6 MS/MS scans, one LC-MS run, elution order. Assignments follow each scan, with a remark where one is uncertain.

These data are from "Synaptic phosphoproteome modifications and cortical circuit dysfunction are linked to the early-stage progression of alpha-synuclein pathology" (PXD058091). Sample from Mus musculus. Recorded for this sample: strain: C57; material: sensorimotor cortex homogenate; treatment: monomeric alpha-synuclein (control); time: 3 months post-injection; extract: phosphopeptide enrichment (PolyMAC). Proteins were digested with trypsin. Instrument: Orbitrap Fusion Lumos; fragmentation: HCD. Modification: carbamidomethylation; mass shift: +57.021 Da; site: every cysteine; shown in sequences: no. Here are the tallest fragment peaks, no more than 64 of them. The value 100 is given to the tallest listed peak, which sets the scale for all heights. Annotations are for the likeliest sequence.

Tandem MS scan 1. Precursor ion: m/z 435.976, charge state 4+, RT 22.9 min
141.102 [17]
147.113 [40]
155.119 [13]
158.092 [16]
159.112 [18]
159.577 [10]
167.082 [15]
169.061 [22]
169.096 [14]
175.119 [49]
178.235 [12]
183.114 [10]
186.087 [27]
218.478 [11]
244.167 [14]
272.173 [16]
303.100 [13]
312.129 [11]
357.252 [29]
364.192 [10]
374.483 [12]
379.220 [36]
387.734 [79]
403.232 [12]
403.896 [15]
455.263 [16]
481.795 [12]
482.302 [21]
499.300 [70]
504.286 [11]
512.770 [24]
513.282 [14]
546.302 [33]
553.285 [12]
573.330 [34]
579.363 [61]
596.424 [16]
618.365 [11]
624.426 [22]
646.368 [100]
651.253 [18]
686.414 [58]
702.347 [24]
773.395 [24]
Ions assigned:
ion	m/z
y1	175.119
y2	272.173
y5	579.363
y9^2	481.795
b5	651.253
y1-NH3	158.092
Possible sequences:
#1 TRS[Phospho]PEQPGTKPPLPR, probability 80%
#2 T[Phospho]RSPEQPGTKPPLPR, probability 10%
Protein match: Capping protein inhibiting regulator of actin like (Cracdl, E9Q3M9)
Residues: 959-973
Species: Mus musculus

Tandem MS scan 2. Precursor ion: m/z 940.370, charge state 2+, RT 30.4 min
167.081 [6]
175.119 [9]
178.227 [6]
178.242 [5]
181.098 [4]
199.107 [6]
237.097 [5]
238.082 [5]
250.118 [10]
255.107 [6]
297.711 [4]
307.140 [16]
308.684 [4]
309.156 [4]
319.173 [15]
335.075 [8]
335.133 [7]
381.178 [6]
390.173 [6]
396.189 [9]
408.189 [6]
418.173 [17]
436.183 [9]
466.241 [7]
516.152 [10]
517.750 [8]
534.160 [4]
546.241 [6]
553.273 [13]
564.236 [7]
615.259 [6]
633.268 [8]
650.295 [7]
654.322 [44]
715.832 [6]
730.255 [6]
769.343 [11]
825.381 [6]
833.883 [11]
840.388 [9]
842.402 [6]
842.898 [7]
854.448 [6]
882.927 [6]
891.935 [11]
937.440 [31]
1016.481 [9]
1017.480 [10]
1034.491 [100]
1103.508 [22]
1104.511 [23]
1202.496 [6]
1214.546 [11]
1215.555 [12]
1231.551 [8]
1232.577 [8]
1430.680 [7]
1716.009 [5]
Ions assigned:
ion	m/z
y1	175.119
y3	319.173
y4	466.241
y5	553.273
y6	654.322
y7	769.343
y8	840.388
y9	937.440
y10	1034.491
y10^2	517.750
y10-H2O	1016.481
y11-H3PO4	1103.508
b3-H3PO4	255.107
b3-H2O	335.075
b5-NH3	534.160
internal PT-H2O	181.098
internal PT	199.107
internal PPAD	381.178
y10-H2O 13C	1017.480
y11-H3PO4 13C	1104.511
Possible sequences:
#1 QGS[Phospho]PTQS[Phospho]PPADTSFGSR, probability 98%
Matched intensity: 55%
Bond coverage: 9 of 16
Protein match: Regulating synaptic membrane exocytosis protein 1 (Rims1, Q99NE5)
Residues: 1021-1037
Species: Mus musculus

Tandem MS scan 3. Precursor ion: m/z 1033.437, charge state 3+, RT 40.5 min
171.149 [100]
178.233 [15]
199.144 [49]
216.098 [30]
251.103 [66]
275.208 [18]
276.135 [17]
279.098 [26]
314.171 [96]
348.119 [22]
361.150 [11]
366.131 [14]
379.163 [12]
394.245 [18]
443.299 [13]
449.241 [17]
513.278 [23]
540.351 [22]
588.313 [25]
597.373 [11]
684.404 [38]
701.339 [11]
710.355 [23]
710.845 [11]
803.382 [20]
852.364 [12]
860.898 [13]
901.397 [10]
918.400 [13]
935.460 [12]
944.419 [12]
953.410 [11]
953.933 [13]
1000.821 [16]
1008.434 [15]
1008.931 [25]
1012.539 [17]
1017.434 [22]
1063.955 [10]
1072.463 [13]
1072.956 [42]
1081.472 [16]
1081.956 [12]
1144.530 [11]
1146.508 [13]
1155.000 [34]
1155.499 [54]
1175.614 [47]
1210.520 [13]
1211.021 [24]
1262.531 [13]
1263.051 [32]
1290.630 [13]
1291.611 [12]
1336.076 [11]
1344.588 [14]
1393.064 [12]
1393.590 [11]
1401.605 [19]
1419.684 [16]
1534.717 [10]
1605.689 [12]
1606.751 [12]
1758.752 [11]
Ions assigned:
ion	m/z
y2	275.208
y4	443.299
y5	540.351
y6	597.373
y7	684.404
y10	1012.539
y11	1175.614
y11^2	588.313
y12	1290.630
y13	1419.684
y13^2	710.355
y14	1534.717
y15^2	803.382
y16^2	860.898
y17^2	918.400
y24^2	1393.064
b2	199.144
b3	314.171
y13-H2O^2	701.339
y19-H3PO4^2	1017.434
y20-H3PO4^2	1081.472
y21-H3PO4^2	1155.000
y23-H3PO4^2	1262.531
y25-H3PO4^2	1401.605
a2	171.149
internal SQ	216.098
internal YS	251.103
internal QF	276.135
internal DY	279.098
internal DYS-H2O	348.119
internal YSQ-H2O	361.150
internal DYS	366.131
internal YSQ	379.163
internal PPAK	394.245
y21-H3PO4^2 13C	1155.499
Possible sequences:
#1 VVDYSQFQES[Phospho]DDADEDYGRDSGPPAKK, probability 99%
Matched intensity: 68%
Bond coverage: 15 of 26
Protein match: Nuclear ubiquitous casein and cyclin-dependent kinase substrate 1 (Nucks1, Q80XU3)
Residues: 10-36
Species: Mus musculus

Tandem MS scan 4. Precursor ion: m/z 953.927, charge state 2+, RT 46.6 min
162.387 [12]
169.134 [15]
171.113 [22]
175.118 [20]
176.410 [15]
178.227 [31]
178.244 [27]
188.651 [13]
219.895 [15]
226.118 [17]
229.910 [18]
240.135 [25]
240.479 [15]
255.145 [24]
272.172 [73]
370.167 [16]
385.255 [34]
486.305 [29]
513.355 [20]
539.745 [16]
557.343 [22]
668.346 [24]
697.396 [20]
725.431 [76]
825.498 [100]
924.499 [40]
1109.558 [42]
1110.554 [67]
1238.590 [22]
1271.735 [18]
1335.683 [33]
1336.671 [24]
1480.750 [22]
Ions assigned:
ion	m/z
y1	175.118
y2	272.172
y3	385.255
y4	486.305
y5	557.343
y7	725.431
b2	171.113
y2-NH3	255.145
y11-H3PO4	1109.558
internal PGA	226.118
internal PAA	240.135
Possible sequences:
#1 GLCSGPGAGEES[Phospho]PAATLPR, probability 90%
Matched intensity: 40%
Bond coverage: 7 of 18
Protein match: Membrane-associated progesterone receptor component 2 (Pgrmc2, Q80UU9)
Residues: 73-91
Species: Mus musculus

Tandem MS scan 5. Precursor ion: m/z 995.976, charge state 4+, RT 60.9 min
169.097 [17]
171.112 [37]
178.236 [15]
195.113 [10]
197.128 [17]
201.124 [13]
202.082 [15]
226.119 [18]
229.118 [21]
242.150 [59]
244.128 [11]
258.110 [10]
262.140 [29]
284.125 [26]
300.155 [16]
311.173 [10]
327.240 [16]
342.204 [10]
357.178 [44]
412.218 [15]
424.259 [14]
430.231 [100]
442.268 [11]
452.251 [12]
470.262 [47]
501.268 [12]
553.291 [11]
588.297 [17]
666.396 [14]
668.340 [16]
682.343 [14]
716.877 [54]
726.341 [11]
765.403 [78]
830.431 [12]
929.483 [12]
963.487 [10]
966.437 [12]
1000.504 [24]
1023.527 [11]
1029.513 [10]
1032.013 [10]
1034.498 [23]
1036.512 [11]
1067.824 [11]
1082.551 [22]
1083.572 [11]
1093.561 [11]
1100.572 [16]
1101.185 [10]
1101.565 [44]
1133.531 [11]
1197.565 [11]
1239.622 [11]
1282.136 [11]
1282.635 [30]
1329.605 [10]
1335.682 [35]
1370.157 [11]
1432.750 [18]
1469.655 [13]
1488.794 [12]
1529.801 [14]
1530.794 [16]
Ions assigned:
ion	m/z
y2	262.140
y4	430.231
y5	501.268
y6	588.297
y8	830.431
y9	929.483
y11	1101.565
y13	1335.682
y13^2	668.340
y14	1432.750
y14^2	716.877
y15	1529.801
y15^2	765.403
y34^3	1133.531
b2	171.112
b3	242.150
b5	470.262
y2-H2O	244.128
y4-H2O	412.218
y11-H2O	1083.572
y20-NH3^2	963.487
y21-NH3^2	1032.013
y22-NH3^2	1082.551
y26-H2O^2	1282.136
y26-NH3^2	1282.635
b5-H2O	452.251
a5	442.268
internal PA	169.097
internal PP	195.113
internal LD-CO	201.124
internal NS	202.082
internal LD	229.118
internal PAD	284.125
internal ALD	300.155
internal LDL	342.204
internal GALD	357.178
y15 13C	1530.794
Possible sequences:
#1 IGALDLTNSSSSSS[Phospho]PTTTTHSPAASPPPHTAVLESAPADK, probability 20%
#2 IGALDLTNSSSSSSPTTTTHS[Phospho]PAASPPPHTAVLESAPADK, probability 20%
#3 IGALDLTNSSSSSSPTTTTHSPAAS[Phospho]PPPHTAVLESAPADK, probability 10%
#4 IGALDLTNSS[Phospho]SSSSPTTTTHSPAASPPPHTAVLESAPADK, probability 5%
#5 other, probability 45%

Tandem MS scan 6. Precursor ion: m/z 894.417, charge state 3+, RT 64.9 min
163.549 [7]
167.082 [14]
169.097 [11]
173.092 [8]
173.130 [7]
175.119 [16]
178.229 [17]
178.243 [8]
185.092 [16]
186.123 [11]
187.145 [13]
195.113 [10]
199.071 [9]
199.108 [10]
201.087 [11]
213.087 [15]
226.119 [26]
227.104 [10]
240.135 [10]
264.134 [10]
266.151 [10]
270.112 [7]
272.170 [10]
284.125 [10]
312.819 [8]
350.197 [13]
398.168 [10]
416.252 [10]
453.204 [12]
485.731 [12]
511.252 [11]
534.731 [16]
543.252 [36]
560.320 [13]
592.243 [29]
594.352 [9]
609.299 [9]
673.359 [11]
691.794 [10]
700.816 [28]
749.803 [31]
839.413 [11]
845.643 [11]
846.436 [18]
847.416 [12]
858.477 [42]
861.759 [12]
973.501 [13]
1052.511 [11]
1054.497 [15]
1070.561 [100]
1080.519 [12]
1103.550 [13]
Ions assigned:
ion	m/z
y1	175.119
y5	560.320
y8	858.477
y9	973.501
y10	1070.561
b6^2	350.197
b9^2	534.731
b10^2	592.243
b12^2	749.803
b9-H3PO4^2	485.731
b10-H3PO4^2	543.252
b12-H3PO4^2	700.816
a2	187.145
precursor-H3PO4^3	861.759
internal PD-CO	185.092
internal PD	213.087
internal PDGQ	398.168
internal PDGQI	511.252
Possible sequences:
#1 TLGRRDS[Phospho]SDDWEIPDGQITVGQR, probability 40%
#2 TLGRRDSS[Phospho]DDWEIPDGQITVGQR, probability 30%
#3 T[Phospho]LGRRDSSDDWEIPDGQITVGQR, probability 15%
Protein match: Serine/threonine-protein kinase B-raf (Braf, P28028)
Residues: 425-447
Species: Mus musculus